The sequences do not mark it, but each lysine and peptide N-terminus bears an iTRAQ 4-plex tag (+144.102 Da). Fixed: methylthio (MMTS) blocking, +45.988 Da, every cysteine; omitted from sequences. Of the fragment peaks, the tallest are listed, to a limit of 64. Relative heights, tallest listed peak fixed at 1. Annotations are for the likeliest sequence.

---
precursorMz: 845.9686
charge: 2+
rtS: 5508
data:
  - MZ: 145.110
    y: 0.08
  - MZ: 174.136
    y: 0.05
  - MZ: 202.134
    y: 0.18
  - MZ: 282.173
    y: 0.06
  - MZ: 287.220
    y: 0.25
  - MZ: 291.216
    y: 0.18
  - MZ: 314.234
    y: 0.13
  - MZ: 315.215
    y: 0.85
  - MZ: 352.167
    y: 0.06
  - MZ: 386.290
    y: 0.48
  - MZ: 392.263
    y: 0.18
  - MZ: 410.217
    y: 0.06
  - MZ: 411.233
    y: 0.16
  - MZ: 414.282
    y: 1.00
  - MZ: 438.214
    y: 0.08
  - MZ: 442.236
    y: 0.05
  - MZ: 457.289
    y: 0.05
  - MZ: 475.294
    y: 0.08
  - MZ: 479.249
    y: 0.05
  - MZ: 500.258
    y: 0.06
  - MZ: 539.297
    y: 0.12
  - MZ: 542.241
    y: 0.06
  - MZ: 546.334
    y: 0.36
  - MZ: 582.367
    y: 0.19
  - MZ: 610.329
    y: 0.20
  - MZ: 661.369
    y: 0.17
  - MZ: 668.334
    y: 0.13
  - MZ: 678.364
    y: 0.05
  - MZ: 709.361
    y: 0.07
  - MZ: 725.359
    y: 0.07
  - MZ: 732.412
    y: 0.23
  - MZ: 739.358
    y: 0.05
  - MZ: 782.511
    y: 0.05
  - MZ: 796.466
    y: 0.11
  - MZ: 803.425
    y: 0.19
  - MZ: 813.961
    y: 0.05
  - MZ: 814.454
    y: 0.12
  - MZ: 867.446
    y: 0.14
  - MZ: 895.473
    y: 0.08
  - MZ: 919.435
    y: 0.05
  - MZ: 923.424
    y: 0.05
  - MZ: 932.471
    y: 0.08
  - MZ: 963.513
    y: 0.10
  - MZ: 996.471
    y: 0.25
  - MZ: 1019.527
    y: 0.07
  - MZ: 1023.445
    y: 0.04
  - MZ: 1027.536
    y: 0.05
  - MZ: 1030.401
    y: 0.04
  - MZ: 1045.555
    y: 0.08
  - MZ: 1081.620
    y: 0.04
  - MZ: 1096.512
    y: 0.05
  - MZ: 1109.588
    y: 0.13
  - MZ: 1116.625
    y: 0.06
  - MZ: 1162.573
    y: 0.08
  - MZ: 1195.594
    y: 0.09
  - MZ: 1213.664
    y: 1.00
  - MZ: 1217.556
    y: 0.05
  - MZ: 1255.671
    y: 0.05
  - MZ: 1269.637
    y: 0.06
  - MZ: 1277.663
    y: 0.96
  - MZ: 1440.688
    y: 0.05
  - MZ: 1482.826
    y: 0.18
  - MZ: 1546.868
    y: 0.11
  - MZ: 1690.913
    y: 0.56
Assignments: 145.110 -> tag ion, 174.136 -> a1, 202.134 -> b1, 287.220 -> a2, 291.216 -> y1, 315.215 -> b2, 386.290 -> a3, 392.263 -> y2, 414.282 -> b3, 539.297 -> y3, 546.334 -> y4-CH4SO, 582.367 -> b5, 610.329 -> y4, 661.369 -> y5-CH4SO, 725.359 -> y5, 867.446 -> y7, 996.471 -> y8, 1081.620 -> b10, 1162.573 -> y10-H2O, 1213.664 -> y11-CH4SO, 1277.663 -> y11
Interpretation: GLVPAIEAADAM(+15.99)TK
Match confidence: 0.99
Alternative assignments: none found
Modifications: oxidation on M12
Formula: C68[13C]6H127N17[15N]2O23S
Error: +0.7 ppm
Intensity explained: 63%
Residues the ladder does not order: P4-A5

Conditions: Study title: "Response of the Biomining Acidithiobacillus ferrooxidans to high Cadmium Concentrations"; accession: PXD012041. The origin of the sample is Acidithiobacillus ferrooxidans ATCC 53993. Conditions of this sample: strain: ATCC 53993; material: cells; itraq mix: control (114), adapted to 100 mM CdSO4 (115), 60 min shock in 75 mM CdSO4 (116). Digested with trypsin. Instrument = TripleTOF 5600.